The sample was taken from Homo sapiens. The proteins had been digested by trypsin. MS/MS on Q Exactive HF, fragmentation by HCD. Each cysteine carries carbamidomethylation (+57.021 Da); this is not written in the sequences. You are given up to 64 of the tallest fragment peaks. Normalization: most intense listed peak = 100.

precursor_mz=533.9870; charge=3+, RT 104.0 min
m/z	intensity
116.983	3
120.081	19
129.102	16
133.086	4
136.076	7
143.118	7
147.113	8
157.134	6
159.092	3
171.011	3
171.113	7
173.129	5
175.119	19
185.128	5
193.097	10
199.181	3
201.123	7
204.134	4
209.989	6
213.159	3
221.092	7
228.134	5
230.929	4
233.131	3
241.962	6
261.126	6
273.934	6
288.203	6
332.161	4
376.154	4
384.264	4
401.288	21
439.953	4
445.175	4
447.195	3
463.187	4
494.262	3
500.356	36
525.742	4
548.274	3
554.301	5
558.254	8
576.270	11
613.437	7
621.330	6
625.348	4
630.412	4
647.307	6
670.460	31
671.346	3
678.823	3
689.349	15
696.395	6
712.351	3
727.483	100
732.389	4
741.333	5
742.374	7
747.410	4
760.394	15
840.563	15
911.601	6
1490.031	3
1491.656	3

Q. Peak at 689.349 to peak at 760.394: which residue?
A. The gap equals 71.045 and corresponds to alanine (A), which has a residue mass of 71.037.

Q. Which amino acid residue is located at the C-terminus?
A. Residue: arginine (R).

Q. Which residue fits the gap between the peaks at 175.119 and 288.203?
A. The separation is 113.084, consistent with leucine or isoleucine (L/I) at residue mass 113.084.

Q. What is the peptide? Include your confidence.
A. M(+15.99)LDSLLALGGLVLLR
Confidence: very high

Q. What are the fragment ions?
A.
143.118	LG-CO internal
157.134	LA-CO internal
171.113	LG internal
173.129	SL-CO internal
175.119	y1
185.128	LA internal
201.123	SL internal
213.159	LV internal
228.134	LGG internal
233.131	a2
261.126	b2
288.203	y2
376.154	b3
384.264	y3-NH3
401.288	y3
445.175	b4-H2O
463.187	b4
500.356	y4
548.274	a5
558.254	b5-H2O
576.270	b5
613.437	y5
670.460	y6
671.346	b6-H2O
689.349	b6
696.395	b7-CH4SO
727.483	y7
742.374	b7-H2O
760.394	b7
840.563	y8
911.601	y9

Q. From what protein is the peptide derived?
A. Elongator complex protein 5 (ELP5, Q8TE02), residues 1 to 15.

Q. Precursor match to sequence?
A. The error is -2.4 ppm relative to the theoretical m/z of 533.9883.

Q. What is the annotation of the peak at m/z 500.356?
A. At m/z 500.356 the ion is y4, which denotes the last 4 residues (VLLR), charge 1+.

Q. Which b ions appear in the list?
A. b2, b3, b4, b5, b6 and b7.